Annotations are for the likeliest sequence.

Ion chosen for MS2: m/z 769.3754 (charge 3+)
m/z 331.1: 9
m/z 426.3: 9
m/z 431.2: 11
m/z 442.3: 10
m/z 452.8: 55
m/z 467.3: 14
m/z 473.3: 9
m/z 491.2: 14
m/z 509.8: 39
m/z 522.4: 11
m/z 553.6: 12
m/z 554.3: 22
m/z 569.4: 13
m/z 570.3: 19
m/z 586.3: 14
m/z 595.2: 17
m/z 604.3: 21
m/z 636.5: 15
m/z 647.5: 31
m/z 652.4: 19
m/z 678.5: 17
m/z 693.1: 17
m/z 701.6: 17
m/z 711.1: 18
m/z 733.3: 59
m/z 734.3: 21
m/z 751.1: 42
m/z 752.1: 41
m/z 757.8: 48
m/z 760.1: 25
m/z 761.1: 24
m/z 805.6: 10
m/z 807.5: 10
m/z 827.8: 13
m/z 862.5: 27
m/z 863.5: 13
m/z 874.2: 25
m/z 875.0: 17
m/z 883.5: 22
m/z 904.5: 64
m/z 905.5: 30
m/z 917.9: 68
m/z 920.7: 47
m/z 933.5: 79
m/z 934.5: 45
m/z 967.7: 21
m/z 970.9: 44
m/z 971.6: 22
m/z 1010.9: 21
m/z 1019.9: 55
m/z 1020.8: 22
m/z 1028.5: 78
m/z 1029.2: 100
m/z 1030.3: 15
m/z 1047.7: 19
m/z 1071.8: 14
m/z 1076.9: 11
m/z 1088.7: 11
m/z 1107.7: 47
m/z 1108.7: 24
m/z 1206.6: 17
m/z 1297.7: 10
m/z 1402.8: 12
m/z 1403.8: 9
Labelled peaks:
y4 522.4
y6 +GV 678.5
y7 +E 807.5
y8 +P 904.5
y8²⁺ 452.8
y9²⁺ +N 509.8
y15²⁺ 827.8
y16³⁺ +E 595.2
y17²⁺ +G 920.7
y18²⁺ +T 970.9
y19²⁺ +D 1028.5
b4 467.3
b10 1088.7
b13 +AEN 1402.8
b20²⁺ 1076.9
y5-NH3 604.3
y8+i 905.5
b13+i 1403.8
Peptide: SYDTGEVK[+8.0142]VTAENPEGVTEHK[+8.0142]
Probability correct: 99%
Could also be: none
Modifications: a heavy SILAC label on K8 and a heavy SILAC label on K21
Calculated monoisotopic mass: 2305.1045 Da
Mass error: -0.0 ppm
Explained intensity: 29%
Bonds covered: 12 of 20
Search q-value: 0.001
From protein: Titin (Ttn, A2ASS6)
Protein positions: 1910-1930
Observed mass: 2305.104 Da
Residues whose order the peaks leave open: S1-Y2, V7-T10, A11-E12, G16-V17, T18-H20

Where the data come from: The sample comes from Mus musculus. Conditions of this sample: strain: C2; material: myotubes; treatment: electrical pulse stimulation 4 h; time: differentiation day 4; extract: streptavidin pull-down of biotinylated proteins; mixed conditions: BirA* control, BirA*-FLNc d18-21 with biotin, BirA*-FLNc d18-21 without biotin. The peptides result from digestion with trypsin. Instrument = LTQ Orbitrap Elite. Fragment masses are of low resolution, good to about 0.5 m/z.